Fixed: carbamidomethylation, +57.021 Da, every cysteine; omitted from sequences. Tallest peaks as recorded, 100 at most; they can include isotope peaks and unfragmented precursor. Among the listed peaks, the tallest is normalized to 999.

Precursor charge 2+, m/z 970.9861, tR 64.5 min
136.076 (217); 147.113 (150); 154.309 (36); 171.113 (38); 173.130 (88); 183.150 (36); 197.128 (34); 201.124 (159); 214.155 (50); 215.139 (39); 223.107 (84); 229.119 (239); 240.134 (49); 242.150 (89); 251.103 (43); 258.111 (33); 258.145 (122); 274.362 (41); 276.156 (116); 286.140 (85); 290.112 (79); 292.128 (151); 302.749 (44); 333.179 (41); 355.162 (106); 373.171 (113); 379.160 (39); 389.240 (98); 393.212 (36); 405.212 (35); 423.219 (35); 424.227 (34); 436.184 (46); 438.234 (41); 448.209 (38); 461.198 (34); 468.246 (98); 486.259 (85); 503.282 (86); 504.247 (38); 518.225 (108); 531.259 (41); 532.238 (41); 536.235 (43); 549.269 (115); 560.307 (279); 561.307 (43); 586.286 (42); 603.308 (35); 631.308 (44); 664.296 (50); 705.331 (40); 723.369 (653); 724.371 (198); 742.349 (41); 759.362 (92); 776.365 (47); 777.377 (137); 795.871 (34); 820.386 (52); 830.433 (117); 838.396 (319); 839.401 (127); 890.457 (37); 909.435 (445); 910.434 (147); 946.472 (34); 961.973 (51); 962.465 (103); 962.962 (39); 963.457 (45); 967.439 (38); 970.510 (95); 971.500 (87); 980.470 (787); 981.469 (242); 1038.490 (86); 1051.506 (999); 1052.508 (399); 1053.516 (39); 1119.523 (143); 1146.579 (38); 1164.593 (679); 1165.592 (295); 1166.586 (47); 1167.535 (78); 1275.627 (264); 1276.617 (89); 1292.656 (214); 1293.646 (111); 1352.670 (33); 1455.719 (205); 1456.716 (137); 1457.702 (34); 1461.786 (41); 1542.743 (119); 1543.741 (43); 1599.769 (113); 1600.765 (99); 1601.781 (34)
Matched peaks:
- 147.113: y1 +K
- 276.156: y2 +E
- 389.240: y3 +L
- 503.282: y4 +N
- 560.307: y5 +G
- 723.369: y6 +Y
- 838.396: y7 +D
- 909.435: y8 +A
- 980.470: y9 +A
- 1051.506: y10 +A
- 1164.593: y11 +L
- 1292.656: y12 +Q
- 1455.719: y13 +Y
- 1542.743: y14 +S
- 1599.769: y15 +G
- 229.119: b2 +LD
- 486.259: b5 +LGS
- 777.377: b7 +YQ
- 890.457: b8 +L
- 258.145: y2-H2O
- 820.386: y7-H2O
- 1146.579: y11-H2O
- 1275.627: y12-NH3
- 468.246: b5-H2O
- 631.308: b6-H2O
- 759.362: b7-H2O
- 201.124: a2
- 961.973: parent-H2O^2+
- 962.465: parent-NH3^2+
- 171.113: LG internal
- 214.155: QL-CO internal
- 223.107: SY-CO internal
- 242.150: QL internal
- 251.103: SY internal
- 258.111: AAD internal
- 286.140: DLG internal
- 292.128: YQ internal
- 373.171: DLGS internal
- 379.160: SYQ internal
- 405.212: YQL internal
- 436.184: GSYQ internal
- 136.076: imm. Y
- 561.307: y5 13C
- 724.371: y6 13C
- 839.401: y7 13C
- 910.434: y8 13C
- 962.962: parent-NH3^2+ 13C
- 963.457: parent-NH3^2+ 13C2
- 981.469: y9 13C
- 1052.508: y10 13C
- 1053.516: y10 13C2
- 1165.592: y11 13C
- 1166.586: y11 13C2
- 1456.716: y13 13C
- 1543.741: y14 13C
- 1600.765: y15 13C
- 1601.781: y15 13C2
Best hit: LDLGSYQLAAADYGNLEK - 0.99
PTMs: none
Molecular formula: C86H133N21O30
Share of listed intensity explained: 80%
Bonds covered: 16 of 17
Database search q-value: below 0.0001
Protein's organism: Drosophila melanogaster
Precursor neutral mass: 1939.958 Da

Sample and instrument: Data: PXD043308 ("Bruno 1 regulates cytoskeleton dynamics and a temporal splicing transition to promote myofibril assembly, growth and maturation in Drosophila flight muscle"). Organism of origin: Drosophila melanogaster. Protease: trypsin. Precursors were fragmented using HCD; instrument: Q Exactive HF.